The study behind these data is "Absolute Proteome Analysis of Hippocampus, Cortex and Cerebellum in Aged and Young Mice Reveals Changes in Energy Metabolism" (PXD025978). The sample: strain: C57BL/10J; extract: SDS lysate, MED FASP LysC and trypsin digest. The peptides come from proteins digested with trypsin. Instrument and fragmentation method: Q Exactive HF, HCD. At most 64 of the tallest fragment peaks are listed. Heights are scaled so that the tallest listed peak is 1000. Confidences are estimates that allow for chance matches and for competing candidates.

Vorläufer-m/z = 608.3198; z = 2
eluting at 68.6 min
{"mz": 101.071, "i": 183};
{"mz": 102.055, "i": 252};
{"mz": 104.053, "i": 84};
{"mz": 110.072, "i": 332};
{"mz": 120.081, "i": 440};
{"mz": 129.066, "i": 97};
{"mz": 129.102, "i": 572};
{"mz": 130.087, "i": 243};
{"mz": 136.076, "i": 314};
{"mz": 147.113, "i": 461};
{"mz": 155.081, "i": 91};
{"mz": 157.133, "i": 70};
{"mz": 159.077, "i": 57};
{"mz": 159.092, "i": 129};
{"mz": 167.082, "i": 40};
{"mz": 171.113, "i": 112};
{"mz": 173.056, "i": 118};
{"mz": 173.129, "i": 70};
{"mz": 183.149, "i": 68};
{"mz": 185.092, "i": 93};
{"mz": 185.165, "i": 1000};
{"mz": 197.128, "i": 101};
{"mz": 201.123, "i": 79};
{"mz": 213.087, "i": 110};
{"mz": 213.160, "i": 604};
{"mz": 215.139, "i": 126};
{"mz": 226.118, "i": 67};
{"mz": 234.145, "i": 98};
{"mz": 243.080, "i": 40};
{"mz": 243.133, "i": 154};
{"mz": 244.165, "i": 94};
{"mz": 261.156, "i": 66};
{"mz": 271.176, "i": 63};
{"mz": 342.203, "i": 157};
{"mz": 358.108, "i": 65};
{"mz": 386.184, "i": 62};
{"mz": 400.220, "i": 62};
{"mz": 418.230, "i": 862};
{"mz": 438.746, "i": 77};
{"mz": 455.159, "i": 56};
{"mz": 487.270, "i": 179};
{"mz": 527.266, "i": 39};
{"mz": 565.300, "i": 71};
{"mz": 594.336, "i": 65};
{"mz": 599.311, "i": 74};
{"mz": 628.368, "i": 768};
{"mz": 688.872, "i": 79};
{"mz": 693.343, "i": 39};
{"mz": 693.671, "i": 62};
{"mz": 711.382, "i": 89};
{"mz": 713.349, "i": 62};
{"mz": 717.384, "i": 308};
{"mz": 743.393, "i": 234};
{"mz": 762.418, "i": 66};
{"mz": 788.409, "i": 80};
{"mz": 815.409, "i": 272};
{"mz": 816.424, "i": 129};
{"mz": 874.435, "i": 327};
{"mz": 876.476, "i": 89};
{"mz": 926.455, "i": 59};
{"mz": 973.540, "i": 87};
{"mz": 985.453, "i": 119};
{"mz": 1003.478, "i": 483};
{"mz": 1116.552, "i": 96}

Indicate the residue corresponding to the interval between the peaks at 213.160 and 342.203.
Subtraction gives 129.043, which matches the residue mass of glutamate (E) (129.043).

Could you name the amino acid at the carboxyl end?
It is lysine (K).

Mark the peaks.
102.055 → imm E
104.053 → imm M
129.102 → y(1)-H2O
130.087 → y(1)-NH3
147.113 → y(1)
167.082 → internal PS-H2O
185.092 → internal PS
185.165 → a(2)
213.087 → internal DP
213.160 → b(2)
215.139 → internal LE-CO
234.145 → y(2)
243.133 → internal LE
342.203 → b(3)
400.220 → y(4)-H2O
418.230 → y(4)
599.311 → precursor-H2O(2+)
628.368 → y(6)
743.393 → y(7)
874.435 → y(8)
1003.478 → y(9)
1116.552 → y(10)

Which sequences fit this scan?
VLEMDPLPSSK
Match confidence: high
Alternatives: none

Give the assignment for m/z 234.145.
mz=234.145; ion=y(2); description=the last 2 residues (SK), charge 1+